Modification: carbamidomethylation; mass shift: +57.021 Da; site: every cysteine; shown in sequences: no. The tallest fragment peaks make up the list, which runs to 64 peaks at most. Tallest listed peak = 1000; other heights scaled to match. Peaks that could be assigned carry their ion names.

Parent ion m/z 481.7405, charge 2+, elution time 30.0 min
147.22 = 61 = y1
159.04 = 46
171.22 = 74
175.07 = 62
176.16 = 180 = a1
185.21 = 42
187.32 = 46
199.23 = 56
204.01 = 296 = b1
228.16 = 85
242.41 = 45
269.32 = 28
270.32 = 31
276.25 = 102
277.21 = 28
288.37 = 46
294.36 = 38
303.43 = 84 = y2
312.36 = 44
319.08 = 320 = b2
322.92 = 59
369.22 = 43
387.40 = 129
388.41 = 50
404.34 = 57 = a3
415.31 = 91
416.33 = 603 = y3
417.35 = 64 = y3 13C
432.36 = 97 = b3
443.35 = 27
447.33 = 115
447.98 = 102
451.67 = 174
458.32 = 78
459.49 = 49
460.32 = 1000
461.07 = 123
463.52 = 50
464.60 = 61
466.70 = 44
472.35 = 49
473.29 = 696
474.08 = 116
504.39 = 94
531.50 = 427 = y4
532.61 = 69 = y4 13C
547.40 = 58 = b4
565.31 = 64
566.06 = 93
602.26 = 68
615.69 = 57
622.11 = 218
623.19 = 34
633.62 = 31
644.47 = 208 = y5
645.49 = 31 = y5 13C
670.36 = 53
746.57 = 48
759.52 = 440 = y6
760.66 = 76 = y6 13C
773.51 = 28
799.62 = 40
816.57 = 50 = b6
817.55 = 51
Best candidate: (+43.01)-CDIDIRK 0.90
PTMs: carbamylation on the N-terminus | Theoretical neutral mass: 961.4651 Da | Mass error: +1.4 ppm | Share of listed intensity explained: 40% | Bond coverage: 6 of 6 | Measured neutral mass: 961.466 Da

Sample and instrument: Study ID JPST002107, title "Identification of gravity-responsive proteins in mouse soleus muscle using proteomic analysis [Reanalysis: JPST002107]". Species: Mus musculus. Digestion protease: trypsin. Run on LTQ Orbitrap Elite, fragmented with CID. Expect fragment mass errors of up to 0.5 m/z.